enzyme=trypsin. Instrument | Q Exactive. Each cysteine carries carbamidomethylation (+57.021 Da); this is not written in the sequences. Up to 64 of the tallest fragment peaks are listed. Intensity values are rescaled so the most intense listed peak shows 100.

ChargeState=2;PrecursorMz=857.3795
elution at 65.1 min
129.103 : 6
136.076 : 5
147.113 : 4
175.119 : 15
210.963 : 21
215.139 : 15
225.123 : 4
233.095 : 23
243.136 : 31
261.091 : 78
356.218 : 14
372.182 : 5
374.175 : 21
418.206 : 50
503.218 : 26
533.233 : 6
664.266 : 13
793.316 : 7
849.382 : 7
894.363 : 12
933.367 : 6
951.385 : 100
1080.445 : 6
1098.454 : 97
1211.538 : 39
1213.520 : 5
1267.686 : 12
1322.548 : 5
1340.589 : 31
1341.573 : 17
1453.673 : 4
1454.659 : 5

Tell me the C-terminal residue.
The residue is arginine (R).

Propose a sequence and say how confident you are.
MEIELFGTEMDGGER
How sure: 0.99

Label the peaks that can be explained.
175.119 -> y1, 215.139 -> int(EI-CO), 225.123 -> int(EI-H2O), 233.095 -> a2, 243.136 -> int(EI), 261.091 -> b2, 356.218 -> int(IEL), 374.175 -> b3, 418.206 -> y4, 503.218 -> b4, 533.233 -> y5, 793.316 -> y7, 894.363 -> y8, 933.367 -> y9-H2O, 951.385 -> y9, 1080.445 -> y10-H2O, 1098.454 -> y10, 1211.538 -> y11, 1340.589 -> y12, 1453.673 -> y13

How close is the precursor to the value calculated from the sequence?
Theoretical m/z = 857.3766, thus error = +3.4 ppm.

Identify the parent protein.
NtrX, nitrogen regulation protein NtrX (ntrX, Q57D23), residues 207 to 221.

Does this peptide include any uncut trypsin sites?
It has none.

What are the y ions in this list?
y1, y4, y5, y7, y8, y9, y10, y11, y12 and y13.